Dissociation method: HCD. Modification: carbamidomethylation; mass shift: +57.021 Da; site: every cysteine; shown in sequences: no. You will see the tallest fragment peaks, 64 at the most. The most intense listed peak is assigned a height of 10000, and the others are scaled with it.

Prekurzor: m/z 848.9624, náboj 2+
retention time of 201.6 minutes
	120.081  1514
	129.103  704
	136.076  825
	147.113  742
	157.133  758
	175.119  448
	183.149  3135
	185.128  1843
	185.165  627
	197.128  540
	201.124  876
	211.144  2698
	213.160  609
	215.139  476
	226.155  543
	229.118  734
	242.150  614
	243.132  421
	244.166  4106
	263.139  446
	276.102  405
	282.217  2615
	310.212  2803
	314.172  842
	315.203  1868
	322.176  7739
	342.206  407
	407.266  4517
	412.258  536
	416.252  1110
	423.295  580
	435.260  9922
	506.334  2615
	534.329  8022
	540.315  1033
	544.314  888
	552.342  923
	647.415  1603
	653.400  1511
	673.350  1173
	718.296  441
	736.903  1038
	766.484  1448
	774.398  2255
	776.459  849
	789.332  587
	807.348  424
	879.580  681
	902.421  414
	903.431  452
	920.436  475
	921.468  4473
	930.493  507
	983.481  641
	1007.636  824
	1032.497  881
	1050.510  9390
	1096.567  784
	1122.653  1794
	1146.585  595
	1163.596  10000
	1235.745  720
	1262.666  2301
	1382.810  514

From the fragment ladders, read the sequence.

The precursor ion at m/z 848.9624 carries charge 2+, so its neutral mass is 1695.910 Da.

y series (read from the C-terminus; start 19.018, water plus a proton):
y1 147.113: +128.095 = K
y2 244.166: +97.053 = P
y3 315.203: +71.037 = A
y4 416.252: +101.049 = T
y5 544.314: +128.062 = Q
y6 673.350: +129.036 = E
y7 774.398: +101.048 = T
y8 921.468: +147.070 = F
y9 1050.510: +129.042 = E
y10 1163.596: +113.086 = L/I
y11 1262.666: +99.070 = V
Step from the last y ion to MH+: 434.25 = a stretch of undetermined residues

b series from the N-terminal end, starting value H+ (1.007):
b ion 322.176: +321.169 = a stretch of undetermined residues
b ion 435.260: +113.084 = L/I
b ion 534.329: +99.069 = V
b ion 647.415: +113.086 = L/I
b ion 776.459: +129.044 = E

Sequence with mass gaps: {321.169}LVLEFTEQTAPK. Any L could be I.

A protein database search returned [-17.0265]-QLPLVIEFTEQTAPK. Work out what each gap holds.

321.169 = [-17.0265]-QLP (calculated 321.169)
Calculated mass 1695.908 Da; observed 1695.910 Da.

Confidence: confident
Ions assigned: 120.081 -> imm. F, 129.103 -> y1-H2O, 147.113 -> y1, 183.149 -> int. LP-CO, 185.165 -> int. LV-CO, 197.128 -> a2, 211.144 -> int. LP, 213.160 -> int. LV, 215.139 -> int. IE-CO, 226.155 -> y2-H2O, 243.132 -> int. IE, 244.166 -> y2, 310.212 -> int. PLV, 315.203 -> y3, 322.176 -> b3, 407.266 -> a4, 416.252 -> y4, 423.295 -> int. LPLV, 435.260 -> b4, 506.334 -> a5, 534.329 -> b5, 544.314 -> y5, 552.342 -> int. PLVIE, 647.415 -> b6, 673.350 -> y6, 736.903 -> y13^2, 774.398 -> y7, 776.459 -> b7, 921.468 -> y8, 1032.497 -> y9-H2O, 1050.510 -> y9, 1163.596 -> y10, 1262.666 -> y11